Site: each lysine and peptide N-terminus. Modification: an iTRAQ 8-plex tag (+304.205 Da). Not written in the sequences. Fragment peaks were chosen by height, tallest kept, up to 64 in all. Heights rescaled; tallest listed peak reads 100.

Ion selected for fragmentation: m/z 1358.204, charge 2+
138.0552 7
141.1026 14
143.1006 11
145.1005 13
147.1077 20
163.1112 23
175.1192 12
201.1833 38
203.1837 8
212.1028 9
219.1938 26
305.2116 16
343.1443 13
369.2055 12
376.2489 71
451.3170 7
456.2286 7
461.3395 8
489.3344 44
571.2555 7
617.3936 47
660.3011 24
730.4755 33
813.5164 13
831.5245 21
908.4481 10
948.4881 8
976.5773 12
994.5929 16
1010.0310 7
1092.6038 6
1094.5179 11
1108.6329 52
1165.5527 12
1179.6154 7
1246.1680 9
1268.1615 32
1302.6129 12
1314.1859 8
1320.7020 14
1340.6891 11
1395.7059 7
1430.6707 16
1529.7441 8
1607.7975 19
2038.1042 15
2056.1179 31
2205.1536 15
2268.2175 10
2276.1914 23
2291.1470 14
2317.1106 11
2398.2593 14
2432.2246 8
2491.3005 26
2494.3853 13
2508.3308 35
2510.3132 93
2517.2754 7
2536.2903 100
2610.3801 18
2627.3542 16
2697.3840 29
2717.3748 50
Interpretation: AIQLTYNPDESSKPNMIDA (almost certain)
Formula: C104[13C]14H191N29[15N]2O39S
Backbone bonds with an ion: 11 of 18
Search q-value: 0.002
Organism: Homo sapiens
Measured neutral mass: 2714.393 Da
Peptide ends: one end was not made by the enzyme
Order not fixed by the main ion series: P8-D9, E10-S12, P14-M16, I17-A19
Assignments:
376.2489 → b1
1108.6329 → b7
617.3936 → b3
489.3344 → b2
730.4755 → b4
2056.1179 → b13
660.3011 → y6
831.5245 → b5
1607.7975 → y12
305.2116 → whole tag
994.5929 → b6
2038.1042 → b13-H2O
2398.2593 → b16
1320.7020 → b9
343.1443 → internal-PNM
813.5164 → b5-H2O
976.5773 → b6-H2O
948.4881 → internal-PDESSK
461.3395 → a2
571.2555 → internal-PNMID
1395.7059 → y10
456.2286 → internal-PNMI
1092.6038 → y7

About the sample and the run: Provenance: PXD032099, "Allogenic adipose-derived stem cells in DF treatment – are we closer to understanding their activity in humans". Sample origin: Homo sapiens. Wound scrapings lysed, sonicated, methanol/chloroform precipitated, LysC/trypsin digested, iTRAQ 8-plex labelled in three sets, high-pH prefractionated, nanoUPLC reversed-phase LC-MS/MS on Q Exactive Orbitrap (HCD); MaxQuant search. Recorded for this sample: material: wound scraping; clinical group: neuropathic diabetic foot ulcer. Peptides were generated by digestion with trypsin. The measurements were made on Q Exactive. Fragment m/z values are singly charged equivalents where a charge could be assigned, and as recorded otherwise.